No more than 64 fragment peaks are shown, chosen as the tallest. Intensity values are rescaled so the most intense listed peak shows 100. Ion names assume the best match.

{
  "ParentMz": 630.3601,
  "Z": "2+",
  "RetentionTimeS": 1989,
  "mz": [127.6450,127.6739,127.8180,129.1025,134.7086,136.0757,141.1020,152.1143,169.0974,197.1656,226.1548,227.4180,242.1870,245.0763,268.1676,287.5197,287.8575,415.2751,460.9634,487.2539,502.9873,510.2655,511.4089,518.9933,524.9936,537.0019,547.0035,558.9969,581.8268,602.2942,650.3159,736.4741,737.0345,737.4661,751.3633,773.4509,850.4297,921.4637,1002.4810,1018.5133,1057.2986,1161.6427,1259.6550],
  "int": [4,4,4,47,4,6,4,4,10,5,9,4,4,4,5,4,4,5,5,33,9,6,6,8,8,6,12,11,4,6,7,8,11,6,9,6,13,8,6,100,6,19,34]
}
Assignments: 1018.5133: y9+, 487.2539: y4+, 850.4297: y7+, 751.3633: y6+, 921.4637: y8+, 650.3159: y5+, 136.0757: immonium Y, 773.4509: b7+, 268.1676: internal-PAV, 245.0763: y2-NH3+, 242.1870: b2+
Leading candidate: KIPAVTYPKNE
ID confidence: 99%
Competing matches: none
Molecular formula: C58H94N14O17
Calculated mass: 1258.6921 Da
Mass error: +10.7 ppm
Explained intensity: 41%
Cleavages seen: 6 of 10
Protein's organism: Homo sapiens
Precursor neutral mass: 1258.706 Da
Order not shown by the fragments: K1-I2, P8-E11

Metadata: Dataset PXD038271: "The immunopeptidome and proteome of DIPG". Material from Homo sapiens was analysed. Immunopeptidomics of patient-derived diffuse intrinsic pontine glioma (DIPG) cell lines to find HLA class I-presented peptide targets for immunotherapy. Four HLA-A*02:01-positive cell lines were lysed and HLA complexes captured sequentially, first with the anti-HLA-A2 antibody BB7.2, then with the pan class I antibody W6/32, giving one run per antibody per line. The sample: strain: SU-DIPG35; material: cultured cells; health: diffuse intrinsic pontine glioma; medium: tumor stem medium; extract: HLA-A2 peptide pull-down (BB7.2); method: Q Exactive Plus, nanoLC-MS/MS DDA. The peptides under study were measured in the absence of a protease digestion step.